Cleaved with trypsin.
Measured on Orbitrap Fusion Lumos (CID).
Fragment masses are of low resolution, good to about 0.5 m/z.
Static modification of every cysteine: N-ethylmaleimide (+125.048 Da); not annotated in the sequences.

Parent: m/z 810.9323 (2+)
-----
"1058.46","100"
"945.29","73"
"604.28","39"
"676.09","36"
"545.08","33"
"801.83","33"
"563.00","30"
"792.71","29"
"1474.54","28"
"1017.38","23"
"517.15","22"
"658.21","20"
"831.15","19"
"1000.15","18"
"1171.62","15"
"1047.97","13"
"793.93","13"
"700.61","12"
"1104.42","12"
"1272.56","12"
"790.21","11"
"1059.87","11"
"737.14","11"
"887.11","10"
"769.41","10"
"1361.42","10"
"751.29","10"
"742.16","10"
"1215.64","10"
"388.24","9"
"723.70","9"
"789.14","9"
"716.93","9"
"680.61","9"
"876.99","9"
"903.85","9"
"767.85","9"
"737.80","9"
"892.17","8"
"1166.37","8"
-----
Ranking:
1. GYQTLINNLSEQLK, 99%
Mods: none
Formula: C71H117N19O24
Explained intensity: 68%
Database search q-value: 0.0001
What each peak is: 388.24 y3 | 517.15 y4 | 545.08 b5-H2O | 563.00 b5 | 604.28 y5 | 658.21 b6-H2O | 676.09 b6 | 790.21 b7 | 801.83 precursor-H2O^2+ | 831.15 y7 | 945.29 y8 | 1017.38 b9 | 1058.46 y9 | 1104.42 b10 | 1171.62 y10 | 1272.56 y11 | 1361.42 b12 | 1474.54 b13